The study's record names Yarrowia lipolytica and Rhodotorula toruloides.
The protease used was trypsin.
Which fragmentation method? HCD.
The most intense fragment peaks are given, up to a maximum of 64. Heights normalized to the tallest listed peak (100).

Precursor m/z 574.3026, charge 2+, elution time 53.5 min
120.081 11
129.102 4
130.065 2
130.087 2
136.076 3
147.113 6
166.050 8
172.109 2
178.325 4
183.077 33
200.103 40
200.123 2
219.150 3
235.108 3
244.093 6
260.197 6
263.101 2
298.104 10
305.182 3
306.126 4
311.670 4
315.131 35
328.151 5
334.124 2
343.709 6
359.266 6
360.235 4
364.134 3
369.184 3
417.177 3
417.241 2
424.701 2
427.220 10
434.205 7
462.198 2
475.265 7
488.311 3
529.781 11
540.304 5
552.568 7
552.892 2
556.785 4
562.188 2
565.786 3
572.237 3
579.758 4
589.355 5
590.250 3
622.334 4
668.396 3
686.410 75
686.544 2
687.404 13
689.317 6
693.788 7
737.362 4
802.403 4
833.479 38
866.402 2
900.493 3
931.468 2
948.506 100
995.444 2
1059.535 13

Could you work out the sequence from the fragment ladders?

With m/z 574.3026 and charge 2+, the precursor has a neutral mass of 1146.591 Da.

y series, read from the C-terminus, beginning at water plus a proton (19.018):
y1 147.113: +128.095 = K
y2 260.197: +113.084 = L/I
y3 359.266: +99.069 = V
y4 488.311: +129.045 = E
y5 589.355: +101.044 = T
y6 686.410: +97.055 = P
y7 833.479: +147.069 = F
y8 948.506: +115.027 = D
Mass difference, last y ion to MH+: 199.09 = possibly A + Q

Reading from the N-terminal end, the b series starts at a proton (1.007):
b2 200.103: +199.096 = possibly A + Q
b3 315.131: +115.028 = D
b4 462.198: +147.067 = F

Reading, N- to C-terminus: [gap 199.096]DFPTEVLK (unresolved stretches are given as masses). Leu and Ile weigh the same, so both are written L.

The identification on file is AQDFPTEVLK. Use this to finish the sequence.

199.096: AQ, 199.096 by calculation
The peptide's calculated mass is 1146.592 Da.

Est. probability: 0.99
Marked peaks: y1 = 147.11, y2 = 260.20, y3 = 359.27, y4 = 488.31, y5 = 589.36, y6 = 686.41, y6²⁺ = 343.71, y7 = 833.48, y7²⁺ = 417.24, y8 = 948.51, b2 = 200.10, b3 = 315.13, b4 = 462.20, y1-H2O = 129.10, y1-NH3 = 130.09, y6-H2O = 668.40, y9-NH3 = 1059.54, y9-H2O²⁺ = 529.78, b2-NH3 = 183.08, b3-NH3 = 298.10, a2 = 172.11, a4 = 434.21, prec-NH3²⁺ = 565.79, int DF-CO = 235.11, int QD = 244.09, int DF = 263.10, int PTE = 328.15, int PTEV = 427.22, int PTEVL = 540.30, immonium F = 120.08